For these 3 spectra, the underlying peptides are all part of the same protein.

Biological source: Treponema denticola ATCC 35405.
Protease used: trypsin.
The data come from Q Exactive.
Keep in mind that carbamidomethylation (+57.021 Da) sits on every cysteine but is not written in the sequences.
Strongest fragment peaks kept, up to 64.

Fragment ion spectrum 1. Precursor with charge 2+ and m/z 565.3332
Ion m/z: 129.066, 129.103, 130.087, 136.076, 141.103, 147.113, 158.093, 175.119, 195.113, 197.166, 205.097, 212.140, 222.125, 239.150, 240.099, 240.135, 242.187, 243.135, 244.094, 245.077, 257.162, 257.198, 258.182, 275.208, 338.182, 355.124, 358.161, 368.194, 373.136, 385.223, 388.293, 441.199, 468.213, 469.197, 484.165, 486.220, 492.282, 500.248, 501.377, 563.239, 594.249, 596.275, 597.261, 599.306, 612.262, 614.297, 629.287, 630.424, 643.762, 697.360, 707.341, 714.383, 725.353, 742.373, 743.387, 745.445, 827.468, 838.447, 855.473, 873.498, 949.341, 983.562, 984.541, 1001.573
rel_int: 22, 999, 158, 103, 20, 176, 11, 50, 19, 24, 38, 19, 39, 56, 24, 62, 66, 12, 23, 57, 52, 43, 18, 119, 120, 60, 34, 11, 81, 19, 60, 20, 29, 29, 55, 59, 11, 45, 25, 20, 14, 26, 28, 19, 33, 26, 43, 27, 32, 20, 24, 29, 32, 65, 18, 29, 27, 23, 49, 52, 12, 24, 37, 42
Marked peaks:
y1: 147.113
y2: 275.208
y3: 388.293
y4: 501.377
y5: 630.424
y6: 745.445
y7: 873.498
y8: 1001.573
b2: 257.162
b3: 385.223
b4: 500.248
b5: 629.287
b6: 742.373
b7: 855.473
b8: 983.562
b8++: 492.282
y1-H2O: 129.103
y1-NH3: 130.087
y2-H2O: 257.198
y2-NH3: 258.182
y8-NH3: 984.541
b2-H2O: 239.150
b2-NH3: 240.135
b3-NH3: 368.194
b5-NH3: 612.262
b6-NH3: 725.353
a6: 714.383
a7: 827.468
int QDE-H2O: 355.124
int DEI: 358.161
int QDE: 373.136
int QDEI: 486.220
Best hit: KQQDEILKK (confidence 0.99)

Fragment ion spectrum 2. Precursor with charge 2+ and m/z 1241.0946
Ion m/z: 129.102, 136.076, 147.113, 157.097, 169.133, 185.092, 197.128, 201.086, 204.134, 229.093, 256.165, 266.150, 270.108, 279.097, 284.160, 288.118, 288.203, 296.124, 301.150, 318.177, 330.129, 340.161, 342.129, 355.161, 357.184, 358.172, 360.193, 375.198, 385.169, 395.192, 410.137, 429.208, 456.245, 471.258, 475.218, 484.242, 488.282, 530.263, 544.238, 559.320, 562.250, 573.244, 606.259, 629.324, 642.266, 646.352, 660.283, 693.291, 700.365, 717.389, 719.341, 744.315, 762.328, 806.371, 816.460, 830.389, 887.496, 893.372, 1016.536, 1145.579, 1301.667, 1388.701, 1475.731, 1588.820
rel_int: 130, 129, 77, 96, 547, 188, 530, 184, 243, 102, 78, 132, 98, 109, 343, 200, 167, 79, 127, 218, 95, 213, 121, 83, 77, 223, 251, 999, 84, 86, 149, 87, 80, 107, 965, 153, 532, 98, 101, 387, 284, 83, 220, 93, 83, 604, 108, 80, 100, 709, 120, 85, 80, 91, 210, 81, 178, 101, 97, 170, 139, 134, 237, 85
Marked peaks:
y1: 147.113
y2: 204.134
y3: 318.177
y4: 375.198
y5: 488.282
y6: 559.320
y7: 646.352
y8: 717.389
y9: 816.460
y10: 887.496
y11: 1016.536
y12: 1145.579
y14: 1301.667
y15: 1388.701
y16: 1475.731
y17: 1588.820
b2: 201.086
b3: 288.118
b4: 385.169
b5: 484.242
b7: 762.328
b8: 893.372
y1-H2O: 129.102
y3-NH3: 301.150
y4-NH3: 358.172
y5-NH3: 471.258
y7-NH3: 629.324
y8-NH3: 700.365
b3-H2O: 270.108
b7-H2O: 744.315
a5: 456.245
int GV: 157.097
int PV-CO: 169.133
int SP: 185.092
int PV: 197.128
int GNG: 229.093
int SPV-H2O: 266.150
int YD: 279.097
int SPV: 284.160
int EEA: 330.129
int PVY: 360.193
int YDM: 410.137
int PVYD: 475.218
int PVYDM: 606.259
int PVYDML: 719.341
imm(Y): 136.076
Best hit: AESPVYDMLSSGVEEAVASAIGNGK (confidence 0.99)

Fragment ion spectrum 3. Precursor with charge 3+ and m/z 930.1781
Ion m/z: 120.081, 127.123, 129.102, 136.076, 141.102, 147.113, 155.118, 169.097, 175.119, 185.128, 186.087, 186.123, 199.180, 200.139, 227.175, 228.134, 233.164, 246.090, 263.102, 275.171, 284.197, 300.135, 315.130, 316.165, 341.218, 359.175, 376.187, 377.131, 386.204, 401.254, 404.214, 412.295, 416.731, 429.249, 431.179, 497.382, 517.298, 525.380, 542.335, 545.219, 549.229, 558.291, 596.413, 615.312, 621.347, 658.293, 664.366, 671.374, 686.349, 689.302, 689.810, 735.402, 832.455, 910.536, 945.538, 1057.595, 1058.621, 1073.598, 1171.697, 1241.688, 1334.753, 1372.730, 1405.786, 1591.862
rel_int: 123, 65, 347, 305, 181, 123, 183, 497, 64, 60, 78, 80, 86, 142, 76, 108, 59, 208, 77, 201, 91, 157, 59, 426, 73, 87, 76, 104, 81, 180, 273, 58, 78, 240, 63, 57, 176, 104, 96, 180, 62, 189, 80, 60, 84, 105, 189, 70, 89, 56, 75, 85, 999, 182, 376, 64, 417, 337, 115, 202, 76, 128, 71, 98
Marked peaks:
y1: 147.113
y3: 275.171
y4: 404.214
y5: 517.298
y6: 664.366
y7: 735.402
y8: 832.455
y8++: 416.731
y9: 945.538
y10: 1058.621
b4: 412.295
b5: 525.380
b6: 596.413
b9: 910.536
b10: 1073.598
b12: 1241.688
b12++: 621.347
b13: 1372.730
y1-H2O: 129.102
y2-H2O: 200.139
y4-H2O: 386.204
b3-H2O++: 141.102
a5: 497.382
int PA: 169.097
int IA: 185.128
int GQ: 186.087
int LI-CO: 199.180
int LI: 227.175
int NI: 228.134
int MN: 246.090
int IGL: 284.197
int PAM: 300.135
int GQE: 315.130
int PAF: 316.165
int NII: 341.218
int MNI: 359.175
int MMN: 377.131
int LPAF: 429.249
int PAMM: 431.179
int PAMMN: 545.219
int PAFIE: 558.291
int PAFIEG: 615.312
imm(F): 120.081
imm(Y): 136.076
Best hit: KIGLIAGQEYPAMMNIILPAFIEGAK (confidence 0.99)

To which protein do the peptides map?
Lipoprotein, putative (TDE_0951, Q73P48).

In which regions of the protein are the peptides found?
AESPVYDMLSSGVEEAVASAIGNGK (46-70), KIGLIAGQEYPAMMNIILPAFIEGAK (172-197), KQQDEILKK (329-337).

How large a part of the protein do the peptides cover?
60 of 348 residues covered (17%).